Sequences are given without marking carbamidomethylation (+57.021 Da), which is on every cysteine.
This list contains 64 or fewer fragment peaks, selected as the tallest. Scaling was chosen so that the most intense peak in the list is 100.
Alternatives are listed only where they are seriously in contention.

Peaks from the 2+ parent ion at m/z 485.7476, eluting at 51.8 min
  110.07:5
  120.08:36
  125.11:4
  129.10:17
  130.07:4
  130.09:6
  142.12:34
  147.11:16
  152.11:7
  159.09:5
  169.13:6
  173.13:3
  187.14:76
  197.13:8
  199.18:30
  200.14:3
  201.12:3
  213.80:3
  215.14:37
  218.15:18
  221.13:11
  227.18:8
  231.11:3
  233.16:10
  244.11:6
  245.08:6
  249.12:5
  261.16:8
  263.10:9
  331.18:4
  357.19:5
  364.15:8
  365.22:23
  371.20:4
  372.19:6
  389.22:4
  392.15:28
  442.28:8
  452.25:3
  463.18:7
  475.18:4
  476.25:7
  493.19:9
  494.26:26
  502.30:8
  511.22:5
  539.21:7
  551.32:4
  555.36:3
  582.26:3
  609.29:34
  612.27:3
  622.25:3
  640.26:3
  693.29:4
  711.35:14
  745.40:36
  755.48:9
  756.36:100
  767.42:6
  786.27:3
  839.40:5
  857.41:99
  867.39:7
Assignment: ITFDEFAK
Certainty: 99%
Alternative assignments: none
Modified residues: none
Formula: C46H67N9O14
Precursor error: -0.1 ppm
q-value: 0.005
Species: Danio rerio
Residues the ladder does not order: none
Peaks accounted for:
120.08: imm(F)
129.10: y1-18
130.09: y1-17
147.11: y1
187.14: a2
197.13: b2-18
200.14: y2-18
201.12: y2-17
215.14: b2
218.15: y2
221.13: int(TF-28)
231.11: int(TF-18)
245.08: int(DE)
249.12: int(TF)
263.10: int(FD)
364.15: int(TFD)
365.22: y3
392.15: int(FDE)
463.18: int(DEFA)
476.25: y4-18
493.19: int(TFDE)
494.26: y4
539.21: int(FDEF)
609.29: y5
756.36: y6
839.40: y7-18
857.41: y7

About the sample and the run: Species of origin: Danio rerio. Experimental condition: material: gastrointestinal tract. Peptides were produced with trypsin as the protease. The instrument in this experiment was Q Exactive HF; ions were fragmented by HCD.